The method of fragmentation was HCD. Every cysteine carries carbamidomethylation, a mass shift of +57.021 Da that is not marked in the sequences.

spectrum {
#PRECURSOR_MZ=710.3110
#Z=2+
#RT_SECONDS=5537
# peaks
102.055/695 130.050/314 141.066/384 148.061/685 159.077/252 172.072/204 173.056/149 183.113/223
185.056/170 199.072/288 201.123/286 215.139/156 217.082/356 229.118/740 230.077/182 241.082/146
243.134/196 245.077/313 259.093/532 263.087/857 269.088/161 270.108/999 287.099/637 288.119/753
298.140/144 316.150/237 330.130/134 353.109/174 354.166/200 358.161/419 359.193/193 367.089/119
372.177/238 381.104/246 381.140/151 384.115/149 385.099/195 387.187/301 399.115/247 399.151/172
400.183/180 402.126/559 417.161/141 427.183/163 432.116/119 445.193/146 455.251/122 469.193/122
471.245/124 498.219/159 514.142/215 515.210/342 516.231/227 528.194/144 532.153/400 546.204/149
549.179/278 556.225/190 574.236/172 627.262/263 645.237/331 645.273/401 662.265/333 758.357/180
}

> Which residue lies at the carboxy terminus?
Glutamate (E).

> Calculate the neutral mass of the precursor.
Neutral mass: 1418.607 Da; formula: (m/z − 1.00728) × 2.

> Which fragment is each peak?
148.061 = y1+ +E | 263.087 = y2+ +D | 549.179 = y5+ +DGN | 662.265 = y6+ +L | 159.077 = b2+ +AS | 288.119 = b3+ +E | 387.187 = b4+ +V | 516.231 = b5+ +E | 645.273 = b6+ +E | 758.357 = b7+ +I | 130.050 = y1-H2O+ | 245.077 = y2-H2O+ | 532.153 = y5-NH3+ | 645.237 = y6-NH3+ | 141.066 = b2-H2O+ | 270.108 = b3-H2O+ | 498.219 = b5-H2O+ | 627.262 = b6-H2O+ | 359.193 = a4+ | 172.072 = internal-GN | 173.056 = internal-DG | 199.072 = internal-SE-H2O | 201.123 = internal-EV-CO | 215.139 = internal-EI-CO | 217.082 = internal-SE | 229.118 = internal-EV | 230.077 = internal-ND | 241.082 = internal-EE-H2O | 243.134 = internal-EI | 259.093 = internal-EE | 287.099 = internal-DGN | 298.140 = internal-SEV-H2O | 316.150 = internal-SEV | 354.166 = internal-EEI-H2O | 358.161 = internal-EVE | 372.177 = internal-EEI | 400.183 = internal-LDGN | 402.126 = internal-DGND | 445.193 = internal-SEVE | 471.245 = internal-VEEI | 102.055 = imm(E)

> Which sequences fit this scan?
ASEVEEILDGNDE (0.99)

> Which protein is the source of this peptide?
SWI/SNF-related matrix-associated actin-dependent regulator of chromatin subfamily B member 1 (SMARCB1, Q12824), residues 93 to 105.